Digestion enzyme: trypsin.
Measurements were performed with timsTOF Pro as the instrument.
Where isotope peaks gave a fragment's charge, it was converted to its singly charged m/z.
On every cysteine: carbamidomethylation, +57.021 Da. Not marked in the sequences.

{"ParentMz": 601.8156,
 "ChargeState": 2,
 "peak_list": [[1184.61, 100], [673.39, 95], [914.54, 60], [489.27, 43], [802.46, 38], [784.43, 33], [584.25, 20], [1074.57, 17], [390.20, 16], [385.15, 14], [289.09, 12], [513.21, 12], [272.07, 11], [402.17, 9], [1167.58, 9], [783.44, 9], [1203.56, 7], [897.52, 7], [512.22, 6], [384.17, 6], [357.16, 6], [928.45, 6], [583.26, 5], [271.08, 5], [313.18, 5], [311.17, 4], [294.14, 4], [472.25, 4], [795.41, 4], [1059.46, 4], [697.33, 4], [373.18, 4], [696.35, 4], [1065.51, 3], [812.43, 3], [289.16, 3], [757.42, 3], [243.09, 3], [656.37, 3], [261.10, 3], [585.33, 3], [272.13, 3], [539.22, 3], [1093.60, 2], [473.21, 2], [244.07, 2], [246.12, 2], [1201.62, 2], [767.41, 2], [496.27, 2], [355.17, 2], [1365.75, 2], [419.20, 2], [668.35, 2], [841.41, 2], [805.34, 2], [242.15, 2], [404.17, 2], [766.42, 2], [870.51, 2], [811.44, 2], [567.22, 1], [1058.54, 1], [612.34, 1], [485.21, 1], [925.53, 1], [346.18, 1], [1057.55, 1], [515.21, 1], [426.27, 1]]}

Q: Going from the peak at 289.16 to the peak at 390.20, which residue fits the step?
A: The distance between the peaks is 101.04, which fits the residue mass of threonine (T), 101.05.

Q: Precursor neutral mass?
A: The expression (m/z − 1.00728) × 2 evaluates to 1201.617 Da.

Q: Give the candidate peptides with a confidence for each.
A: QCIQAIVTNR (99%)

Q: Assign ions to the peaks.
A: [(242.15, "internal-IQ"), (261.10, "a2"), (271.08, "b2-H2O"), (272.07, "b2-NH3"), (272.13, "y2-NH3"), (289.09, "b2"), (289.16, "y2"), (313.18, "internal-IQA"), (373.18, "y3-NH3"), (384.17, "b3-H2O"), (385.15, "b3-NH3"), (390.20, "y3"), (402.17, "b3"), (426.27, "internal-IQAI"), (472.25, "y4-NH3"), (473.21, "internal-CIQA"), (489.27, "y4"), (512.22, "b4-H2O"), (513.21, "b4-NH3"), (583.26, "b5-H2O"), (584.25, "b5-NH3"), (585.33, "y5-NH3"), (656.37, "y6-NH3"), (673.39, "y6"), (696.35, "b6-H2O"), (697.33, "b6-NH3"), (783.44, "y7-H2O"), (784.43, "y7-NH3"), (795.41, "b7-H2O"), (897.52, "y8-NH3"), (914.54, "y8"), (1057.55, "y9-NH3"), (1058.54, "y9-NH3+i"), (1074.57, "y9")]

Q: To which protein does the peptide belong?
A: Lactotransferrin (Ltf, P08071), residues 62 to 71.

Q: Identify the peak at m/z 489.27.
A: The peak at m/z 489.27 comes from y4, that is, the last 4 residues (VTNR), charge 1+.

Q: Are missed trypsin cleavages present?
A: There are none.

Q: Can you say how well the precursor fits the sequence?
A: The calculated m/z is 601.8191, so the error is -5.9 ppm.